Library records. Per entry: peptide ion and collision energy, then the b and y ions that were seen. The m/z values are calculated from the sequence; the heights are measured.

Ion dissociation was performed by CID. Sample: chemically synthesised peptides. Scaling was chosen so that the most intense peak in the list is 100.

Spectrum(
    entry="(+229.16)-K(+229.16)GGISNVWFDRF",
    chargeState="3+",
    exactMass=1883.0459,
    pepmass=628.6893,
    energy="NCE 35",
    ions={294.218: (3, "b1^2"), 322.187: (28, "y2"), 322.728: (7, "b2^2"), 351.239: (10, "b3^2"), 407.781: (10, "b4^2"), 437.214: (5, "y3"), 451.297: (7, "b5^2"), 508.319: (55, "b6^2"), 535.756: (2, "y8^2"), 557.853: (38, "b7^2"), 584.283: (8, "y4"), 587.428: (5, "b1"), 592.298: (2, "y9^2"), 620.809: (2, "y10^2"), 650.893: (26, "b8^2"), 701.471: (2, "b3"), 724.427: (12, "b9^2"), 770.362: (16, "y5"), 781.940: (100, "b10^2"), 814.555: (2, "b4"), 859.991: (1, "b11^2"), 869.430: (5, "y6"), 901.587: (1, "b5"), 983.473: (3, "y7"), 1015.630: (2, "b6"), 1070.505: (6, "y8"), 1114.698: (2, "b7"), 1297.632: (2, "y11")}
)

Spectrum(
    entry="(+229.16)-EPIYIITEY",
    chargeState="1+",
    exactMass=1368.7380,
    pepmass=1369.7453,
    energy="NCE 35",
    ions={456.266: (3, "b2"), 569.350: (15, "b3"), 732.413: (52, "b4"), 845.497: (81, "b5"), 914.487: (2, "y7"), 958.581: (89, "b6"), 1011.540: (8, "y8"), 1059.629: (37, "b7"), 1188.671: (100, "b8")}
)

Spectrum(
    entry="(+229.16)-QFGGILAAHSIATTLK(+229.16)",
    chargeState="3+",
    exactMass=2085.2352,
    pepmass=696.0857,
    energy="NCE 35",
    ions={358.229: (4, "b1"), 376.276: (45, "y1"), 489.360: (41, "y2"), 505.297: (4, "b2"), 550.337: (15, "y8^2"), 562.319: (20, "b3"), 585.856: (5, "y9^2"), 590.407: (35, "y3"), 606.340: (100, "b10^2"), 619.340: (7, "b4"), 621.374: (2, "y10^2"), 662.882: (28, "b11^2"), 677.916: (7, "y11^2"), 691.455: (2, "y4"), 698.401: (16, "b12^2"), 732.424: (20, "b5"), 734.458: (4, "y12^2"), 748.925: (6, "b13^2"), 762.492: (69, "y5"), 791.480: (13, "y14^2"), 799.449: (12, "b14^2"), 845.508: (14, "b6"), 855.991: (5, "b15^2"), 865.014: (2, "y15^2"), 875.576: (32, "y6"), 916.545: (20, "b7"), 962.608: (33, "y7"), 987.582: (49, "b8"), 1099.667: (5, "y8"), 1124.641: (2, "b9")}
)

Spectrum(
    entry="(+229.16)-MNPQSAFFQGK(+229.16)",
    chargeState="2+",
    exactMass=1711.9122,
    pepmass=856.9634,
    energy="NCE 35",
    ions={361.211: (27, "b1"), 376.276: (12, "y1"), 433.297: (31, "y2"), 475.254: (64, "b2"), 561.356: (26, "y3"), 571.314: (2, "y8^2"), 572.306: (5, "b3"), 619.840: (7, "y9^2"), 676.862: (3, "y10^2"), 700.365: (22, "b4"), 708.424: (39, "y4"), 787.397: (25, "b5"), 858.434: (1, "b6"), 926.530: (26, "y6"), 1005.503: (26, "b7"), 1013.562: (35, "y7"), 1141.620: (7, "y8"), 1152.571: (18, "b8"), 1238.673: (100, "y9"), 1280.630: (18, "b9"), 1337.651: (7, "b10"), 1352.716: (36, "y10")}
)

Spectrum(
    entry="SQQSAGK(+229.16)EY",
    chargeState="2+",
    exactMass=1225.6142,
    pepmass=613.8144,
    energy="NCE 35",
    ions={182.081: (2, "y1"), 216.098: (12, "b2"), 311.124: (6, "y2"), 344.156: (9, "b3"), 398.724: (6, "y5^2"), 431.188: (11, "b4"), 442.240: (3, "y6^2"), 458.756: (19, "b7^2"), 502.226: (27, "b5"), 506.269: (64, "y7^2"), 523.277: (100, "b8^2"), 559.247: (6, "b6"), 570.298: (19, "y8^2"), 668.382: (10, "y3"), 725.403: (57, "y4"), 796.440: (22, "y5"), 883.472: (38, "y6"), 916.505: (24, "b7"), 1011.531: (18, "y7")}
)

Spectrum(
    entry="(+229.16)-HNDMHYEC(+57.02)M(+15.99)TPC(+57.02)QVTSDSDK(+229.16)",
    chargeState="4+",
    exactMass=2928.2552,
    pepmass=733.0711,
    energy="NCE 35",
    ions={376.276: (16, "y1"), 386.173: (3, "b7^3"), 390.700: (2, "y5^2"), 432.703: (7, "b5^2"), 441.224: (7, "y6^2"), 481.272: (1, "b2"), 488.528: (1, "b9^3"), 490.759: (4, "y7^2"), 491.303: (22, "y2"), 514.234: (1, "b6^2"), 522.211: (2, "b10^3"), 554.788: (3, "y8^2"), 578.335: (26, "y3"), 596.299: (6, "b3"), 607.905: (8, "b12^3"), 634.803: (2, "y9^2"), 650.592: (27, "b13^3"), 658.771: (5, "b8^2"), 683.330: (100, "y10^2"), 693.362: (29, "y4"), 717.297: (39, "b15^3"), 746.308: (3, "b16^3"), 778.662: (9, "y17^3"), 780.394: (28, "y5"), 782.813: (38, "b10^2"), 784.650: (27, "b17^3"), 813.661: (56, "b18^3"), 852.003: (44, "b19^3"), 864.398: (5, "b5"), 881.441: (27, "y6"), 887.386: (1, "y13^2"), 911.354: (14, "b12^2"), 975.384: (36, "b13^2"), 980.510: (4, "y7"), 1024.918: (39, "b14^2"), 1027.462: (4, "b6"), 1075.442: (10, "b15^2"), 1118.958: (1, "b16^2"), 1156.504: (1, "b7")}
)

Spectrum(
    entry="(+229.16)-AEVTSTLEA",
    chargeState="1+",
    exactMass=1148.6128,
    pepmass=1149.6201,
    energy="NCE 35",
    ions={430.250: (18, "b2"), 529.318: (21, "b3"), 630.366: (22, "b4"), 717.398: (21, "b5"), 818.446: (41, "b6"), 931.530: (59, "b7"), 1060.572: (100, "b8")}
)

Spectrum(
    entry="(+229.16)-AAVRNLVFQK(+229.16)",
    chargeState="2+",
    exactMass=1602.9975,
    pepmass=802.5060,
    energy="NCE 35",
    ions={301.207: (10, "b1"), 371.232: (2, "b5^2"), 372.244: (22, "b2"), 376.276: (63, "y1"), 471.313: (18, "b3"), 477.308: (11, "b7^2"), 489.303: (2, "y6^2"), 504.334: (45, "y2"), 550.843: (4, "b8^2"), 567.353: (9, "y7^2"), 614.872: (27, "b9^2"), 616.887: (7, "y8^2"), 627.414: (32, "b4"), 651.403: (100, "y3"), 652.406: (39, "y9^2"), 741.457: (18, "b5"), 750.471: (46, "y4"), 854.541: (19, "b6"), 863.555: (29, "y5"), 953.609: (51, "b7"), 977.598: (49, "y6"), 1100.678: (35, "b8"), 1133.699: (8, "y7"), 1228.736: (59, "b9"), 1232.768: (10, "y8"), 1303.805: (9, "y9")}
)

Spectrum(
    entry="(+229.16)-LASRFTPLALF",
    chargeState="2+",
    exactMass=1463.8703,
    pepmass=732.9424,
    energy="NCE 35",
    ions={279.170: (2, "y2"), 343.254: (4, "b1"), 414.291: (2, "b2"), 453.274: (3, "b6^2"), 501.323: (2, "b3"), 558.342: (17, "b8^2"), 560.344: (3, "y5"), 593.861: (100, "b9^2"), 650.403: (97, "b10^2"), 657.424: (3, "b4"), 661.392: (2, "y6"), 804.493: (1, "b5"), 905.541: (9, "b6"), 1051.594: (3, "y9"), 1115.677: (5, "b8"), 1122.631: (8, "y10"), 1186.715: (14, "b9"), 1299.799: (2, "b10")}
)

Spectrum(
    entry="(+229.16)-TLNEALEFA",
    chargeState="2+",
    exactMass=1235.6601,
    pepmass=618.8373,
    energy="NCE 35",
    ions={237.123: (27, "y2"), 366.166: (7, "y3"), 479.250: (2, "y4"), 687.387: (2, "b4"), 758.425: (11, "b5"), 871.509: (24, "b6"), 1000.551: (100, "b7")}
)

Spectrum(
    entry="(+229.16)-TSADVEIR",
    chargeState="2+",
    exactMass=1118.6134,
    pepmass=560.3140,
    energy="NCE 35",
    ions={175.119: (8, "y1"), 288.203: (78, "y2"), 331.218: (4, "b1"), 417.246: (1, "y3"), 418.250: (2, "b2"), 489.287: (2, "b3"), 516.314: (72, "y4"), 604.314: (87, "b4"), 631.341: (1, "y5"), 702.378: (3, "y6"), 703.382: (10, "b5"), 789.410: (7, "y7"), 832.425: (100, "b6"), 945.509: (11, "b7")}
)

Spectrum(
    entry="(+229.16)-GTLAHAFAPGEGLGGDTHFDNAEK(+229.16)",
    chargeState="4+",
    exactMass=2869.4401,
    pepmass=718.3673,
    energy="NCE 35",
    ions={355.213: (18, "b5^2"), 376.276: (5, "y1"), 390.732: (34, "b6^2"), 454.888: (1, "y10^3"), 464.266: (29, "b7^2"), 499.785: (43, "b8^2"), 505.318: (3, "y2"), 545.280: (2, "y7^2"), 548.311: (1, "b9^2"), 572.361: (17, "b4"), 573.611: (6, "y14^3"), 576.355: (3, "y3"), 576.822: (2, "b10^2"), 595.804: (11, "y8^2"), 624.969: (24, "y16^3"), 640.325: (4, "b18^3"), 641.343: (6, "b11^2"), 648.648: (5, "y17^3"), 653.317: (1, "y9^2"), 669.854: (3, "b12^2"), 681.828: (3, "y10^2"), 689.348: (3, "b19^3"), 690.398: (8, "y4"), 697.671: (4, "y18^3"), 709.419: (5, "b5"), 710.339: (5, "y11^2"), 726.396: (1, "b13^2"), 754.907: (2, "b14^2"), 765.705: (3, "b21^3"), 766.881: (4, "y12^2"), 780.457: (2, "b6"), 783.417: (1, "b15^2"), 789.384: (2, "b22^3"), 795.391: (8, "y13^2"), 805.425: (5, "y5"), 832.398: (3, "b23^3"), 840.931: (11, "b16^2"), 859.913: (3, "y14^2"), 888.424: (8, "y15^2"), 891.455: (2, "b17^2"), 927.525: (6, "b7"), 936.950: (100, "y16^2"), 952.494: (4, "y6"), 972.468: (16, "y17^2"), 998.562: (10, "b8"), 1046.003: (12, "y18^2"), 1081.521: (5, "y19^2"), 1183.572: (1, "b22^2"), 1190.600: (1, "y8")}
)